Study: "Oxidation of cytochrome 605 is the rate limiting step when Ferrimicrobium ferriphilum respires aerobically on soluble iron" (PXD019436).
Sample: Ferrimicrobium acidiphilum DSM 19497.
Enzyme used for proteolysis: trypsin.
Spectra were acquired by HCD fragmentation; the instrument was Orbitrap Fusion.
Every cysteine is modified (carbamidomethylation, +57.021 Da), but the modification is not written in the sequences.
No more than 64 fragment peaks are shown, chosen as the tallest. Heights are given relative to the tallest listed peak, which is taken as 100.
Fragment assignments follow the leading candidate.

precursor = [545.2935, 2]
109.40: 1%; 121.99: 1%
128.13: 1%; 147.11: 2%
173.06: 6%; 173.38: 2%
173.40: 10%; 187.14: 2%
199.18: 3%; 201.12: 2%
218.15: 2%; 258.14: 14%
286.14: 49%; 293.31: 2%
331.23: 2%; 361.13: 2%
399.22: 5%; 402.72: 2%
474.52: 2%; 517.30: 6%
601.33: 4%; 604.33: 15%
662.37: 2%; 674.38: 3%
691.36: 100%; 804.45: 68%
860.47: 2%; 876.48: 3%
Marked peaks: y7+ = 691.36, y8+ = 804.45, b3+ = 286.14, y6+ = 604.33, a3+ = 258.14, b2+ = 173.06, y5+ = 517.30, b4+ = 399.22, y8++ = 402.72, y2-NH3+ = 201.12, y2+ = 218.15, y3+ = 331.23, y1+ = 147.11
Best match: DGLISSGELAK [very high]
Modifications: none | Elemental formula: C46H80N12O18 | Precursor mass error: +1.0 ppm | Bond coverage: 8 of 10 | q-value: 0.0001 | Precursor neutral mass: 1088.572 Da | Residues the ladder does not order: D1-G2, G7-E8